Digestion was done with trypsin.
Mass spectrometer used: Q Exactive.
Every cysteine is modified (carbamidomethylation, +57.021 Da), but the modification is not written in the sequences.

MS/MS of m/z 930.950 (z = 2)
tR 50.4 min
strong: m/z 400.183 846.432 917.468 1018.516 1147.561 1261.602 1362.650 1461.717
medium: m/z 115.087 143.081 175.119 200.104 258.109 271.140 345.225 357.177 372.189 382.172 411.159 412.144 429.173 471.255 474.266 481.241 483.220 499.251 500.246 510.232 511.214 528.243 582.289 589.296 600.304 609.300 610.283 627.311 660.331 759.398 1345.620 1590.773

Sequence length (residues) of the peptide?
It contains 18 residues.

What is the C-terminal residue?
R = arginine.

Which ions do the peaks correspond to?
y1 +R 175.119, y3 +AV 345.225, y4 +E 474.266, y5 +D 589.296, y6 +A 660.331, y7 +V 759.398, y8 +S 846.432, y9 +A 917.468, y10 +T 1018.516, y11 +E 1147.561, y12 +N 1261.602, y13 +T 1362.650, y14 +V 1461.717, y15 +E 1590.773, b2 +AA 143.081, b3 +Q 271.140, b4 +E 400.183, b5 +V 499.251, b6 +T 600.304, y13-NH3 1345.620, b4-H2O 382.172, b5-H2O 481.241, b6-H2O 582.289, a2 115.087, a4 372.189, a5 471.255, internal AQ 200.104, internal QE 258.109, internal QEV 357.177

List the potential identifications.
AAQEVTNETASVADEAVR 99%

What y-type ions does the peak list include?
y1, y3, y4, y5, y6, y7, y8, y9, y10, y11, y12, y13, y14 and y15.

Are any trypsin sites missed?
It has none.